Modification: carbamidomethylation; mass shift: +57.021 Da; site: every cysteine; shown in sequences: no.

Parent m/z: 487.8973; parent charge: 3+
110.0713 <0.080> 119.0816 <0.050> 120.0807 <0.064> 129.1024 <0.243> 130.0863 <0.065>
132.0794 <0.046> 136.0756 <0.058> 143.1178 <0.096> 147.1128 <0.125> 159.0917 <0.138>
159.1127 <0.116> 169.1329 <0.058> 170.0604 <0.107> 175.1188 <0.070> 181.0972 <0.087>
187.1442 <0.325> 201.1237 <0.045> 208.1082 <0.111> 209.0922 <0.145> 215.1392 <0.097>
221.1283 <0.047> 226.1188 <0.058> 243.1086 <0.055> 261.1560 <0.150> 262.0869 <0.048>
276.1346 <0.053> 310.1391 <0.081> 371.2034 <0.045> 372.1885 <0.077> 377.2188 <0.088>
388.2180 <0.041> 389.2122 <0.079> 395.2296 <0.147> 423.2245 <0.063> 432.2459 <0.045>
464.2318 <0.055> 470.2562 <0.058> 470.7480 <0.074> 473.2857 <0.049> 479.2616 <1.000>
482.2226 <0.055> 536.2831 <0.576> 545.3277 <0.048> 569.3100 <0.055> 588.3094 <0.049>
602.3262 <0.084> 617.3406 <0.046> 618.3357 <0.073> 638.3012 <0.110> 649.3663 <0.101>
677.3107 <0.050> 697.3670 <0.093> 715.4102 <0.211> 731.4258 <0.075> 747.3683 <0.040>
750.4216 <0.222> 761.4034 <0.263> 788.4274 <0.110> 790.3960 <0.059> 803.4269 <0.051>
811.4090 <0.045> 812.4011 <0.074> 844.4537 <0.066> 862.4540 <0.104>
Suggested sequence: WANYHLEEAGSGK
Confidence: high
Runners-up: none close
Modifications: none
Formula: C65H92N18O21
Theoretical neutral mass: 1460.6684 Da
Error: +1.1 ppm
Intensity explained: 15%
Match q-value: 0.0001
Observed mass: 1460.670 Da
Ions assigned: 147.11 -> y1 +K, 677.31 -> y7, 790.40 -> y8 +L, 464.23 -> y9(2+) +H, 638.30 -> y12(2+) +ANY, 129.10 -> y1-H2O, 130.09 -> y1-NH3, 482.22 -> precursor-NH3(3+), 110.07 -> H immonium, 136.08 -> Y immonium, 159.09 -> W immonium

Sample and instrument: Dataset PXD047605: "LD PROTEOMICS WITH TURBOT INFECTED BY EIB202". Organism of origin: Scophthalmus maximus. Experimental condition: material: liver lipid droplets; time: 48 hours post-injection; treatment: PBS injection (control). The protein sample was treated with trypsin for digestion. Spectra were recorded on Q Exactive HF using HCD fragmentation.